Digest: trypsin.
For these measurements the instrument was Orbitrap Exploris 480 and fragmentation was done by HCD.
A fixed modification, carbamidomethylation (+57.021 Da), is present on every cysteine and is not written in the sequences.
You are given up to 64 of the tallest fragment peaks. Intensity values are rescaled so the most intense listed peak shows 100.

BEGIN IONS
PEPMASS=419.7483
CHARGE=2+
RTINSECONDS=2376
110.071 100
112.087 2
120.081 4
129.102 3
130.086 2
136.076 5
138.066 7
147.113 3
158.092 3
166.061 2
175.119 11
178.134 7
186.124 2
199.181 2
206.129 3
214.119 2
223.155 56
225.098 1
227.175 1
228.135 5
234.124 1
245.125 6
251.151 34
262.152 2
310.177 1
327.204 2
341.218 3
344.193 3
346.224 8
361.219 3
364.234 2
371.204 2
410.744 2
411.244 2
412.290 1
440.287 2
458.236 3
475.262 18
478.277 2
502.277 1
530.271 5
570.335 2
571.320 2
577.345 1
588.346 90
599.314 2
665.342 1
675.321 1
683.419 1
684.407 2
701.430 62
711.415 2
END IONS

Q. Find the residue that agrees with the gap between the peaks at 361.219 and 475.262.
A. Measured gap 114.043 versus residue mass 114.043: a match to asparagine (N).

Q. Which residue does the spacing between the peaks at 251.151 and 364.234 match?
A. Difference 113.083, in line with leucine or isoleucine (L/I) (residue mass 113.084).

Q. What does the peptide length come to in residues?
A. Length: 7 residues.

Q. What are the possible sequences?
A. HLINVSR
Posterior probability: 99%

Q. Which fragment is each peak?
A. H immonium at 110.071, R-NH3 immonium at 112.087, y1-NH3 at 158.092, y1 at 175.119, internal NV-CO at 186.124, internal LI-CO at 199.181, internal NV at 214.119, a2 at 223.155, internal LI at 227.175, internal IN at 228.135, y2-NH3 at 245.125, b2 at 251.151, y2 at 262.152, internal INV at 327.204, internal LIN at 341.218, y3-NH3 at 344.193, b3-H2O at 346.224, y3 at 361.219, b3 at 364.234, p-H2O 2+ at 410.744, p-H2O 2+ isotope at 411.244, internal LINV at 440.287, y4-NH3 at 458.236, y4 at 475.262, b4 at 478.277, y5-H2O at 570.335, y5-NH3 at 571.320, b5 at 577.345, y5 at 588.346, y6-H2O at 683.419, y6-NH3 at 684.407, y6 at 701.430